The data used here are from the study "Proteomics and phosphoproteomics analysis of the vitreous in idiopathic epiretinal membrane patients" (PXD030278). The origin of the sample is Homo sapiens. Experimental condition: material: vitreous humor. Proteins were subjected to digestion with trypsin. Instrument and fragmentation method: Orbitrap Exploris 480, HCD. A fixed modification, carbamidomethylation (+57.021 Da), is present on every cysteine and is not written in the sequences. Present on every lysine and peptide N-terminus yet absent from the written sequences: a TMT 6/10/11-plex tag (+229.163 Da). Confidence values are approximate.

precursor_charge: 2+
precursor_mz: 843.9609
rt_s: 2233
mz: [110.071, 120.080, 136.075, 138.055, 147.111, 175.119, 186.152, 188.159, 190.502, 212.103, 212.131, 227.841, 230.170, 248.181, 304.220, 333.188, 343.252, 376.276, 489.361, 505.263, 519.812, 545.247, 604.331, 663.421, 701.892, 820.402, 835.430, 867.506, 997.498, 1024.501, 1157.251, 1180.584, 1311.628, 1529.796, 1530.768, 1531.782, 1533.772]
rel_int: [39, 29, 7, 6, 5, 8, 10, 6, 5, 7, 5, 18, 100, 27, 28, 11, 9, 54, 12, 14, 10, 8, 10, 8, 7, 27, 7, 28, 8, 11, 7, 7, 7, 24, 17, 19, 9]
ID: GW[Dioxidation]VTDGFSSLK (very likely, 90%)
Theoretical neutral mass: 1685.9030 Da | Mass error: +2.5 ppm | Share of listed intensity explained: 50% | Bond coverage: 6 of 10 | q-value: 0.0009 | Species: Homo sapiens | Residues the ladder does not order: G1-W2, T4-D5, G6-F7
Assignments: 120.08 = immonium F | 230.17 = cleaved tag | 376.28 = y1+ | 489.36 = y2+ | 505.26 = b2+ | 604.33 = b3+ | 663.42 = y4+ | 820.40 = b5+ | 835.43 = precursor-NH3++ | 867.51 = y6+ | 1024.50 = b7+ | 1311.63 = b10+